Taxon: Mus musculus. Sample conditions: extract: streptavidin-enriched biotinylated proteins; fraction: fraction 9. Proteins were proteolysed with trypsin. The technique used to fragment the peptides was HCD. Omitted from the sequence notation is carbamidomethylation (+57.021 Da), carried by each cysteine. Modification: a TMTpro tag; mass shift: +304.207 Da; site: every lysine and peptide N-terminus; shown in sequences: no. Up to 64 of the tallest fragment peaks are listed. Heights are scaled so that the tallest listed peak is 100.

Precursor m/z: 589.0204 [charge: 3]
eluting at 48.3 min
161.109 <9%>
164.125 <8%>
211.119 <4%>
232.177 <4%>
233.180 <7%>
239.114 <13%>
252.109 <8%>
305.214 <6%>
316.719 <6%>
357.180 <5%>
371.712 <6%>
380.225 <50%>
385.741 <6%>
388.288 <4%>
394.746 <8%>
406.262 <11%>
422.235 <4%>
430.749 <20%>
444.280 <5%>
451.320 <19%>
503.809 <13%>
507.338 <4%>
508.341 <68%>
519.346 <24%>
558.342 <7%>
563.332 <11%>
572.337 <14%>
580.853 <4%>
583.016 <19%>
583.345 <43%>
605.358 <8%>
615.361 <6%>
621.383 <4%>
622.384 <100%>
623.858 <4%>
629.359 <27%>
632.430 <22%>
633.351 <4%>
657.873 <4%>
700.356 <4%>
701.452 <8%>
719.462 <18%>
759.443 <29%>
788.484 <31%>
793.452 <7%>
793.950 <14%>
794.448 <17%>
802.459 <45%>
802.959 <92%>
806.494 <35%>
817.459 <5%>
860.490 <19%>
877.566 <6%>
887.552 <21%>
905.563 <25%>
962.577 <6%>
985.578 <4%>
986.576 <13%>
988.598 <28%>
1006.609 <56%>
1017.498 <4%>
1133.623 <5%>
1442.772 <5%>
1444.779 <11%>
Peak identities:
m/z 451.320: y1
m/z 508.341: y2
m/z 622.384: y3
m/z 759.443: y4
m/z 380.225: y4^2
m/z 860.490: y5
m/z 430.749: y5^2
m/z 1133.623: y8
m/z 623.858: y9^2
m/z 406.262: b1
m/z 519.346: b2
m/z 632.430: b3
m/z 719.462: b4
m/z 806.494: b5
m/z 905.563: b6
m/z 1006.609: b7
m/z 572.337: b8^2
m/z 629.359: b9^2
m/z 657.873: b10^2
m/z 605.358: y3-NH3
m/z 371.712: y4-NH3^2
m/z 422.235: y5-NH3^2
m/z 701.452: b4-H2O
m/z 788.484: b5-H2O
m/z 887.552: b6-H2O
m/z 988.598: b7-H2O
m/z 563.332: b8-H2O^2
m/z 877.566: a6
m/z 583.016: parent-H2O^3
m/z 583.345: parent-NH3^3
m/z 211.119: internal-TH-CO
m/z 239.114: internal-TH
m/z 252.109: internal-HN
m/z 305.214: tag ion
Candidate: TILSSVTHNGK
Assignment confidence: 99%
Also possible: none
Modified residues: only the fixed ones | Monoisotopic mass: 1764.0391 Da | Explained intensity: 70% | Residues whose order the peaks leave open: none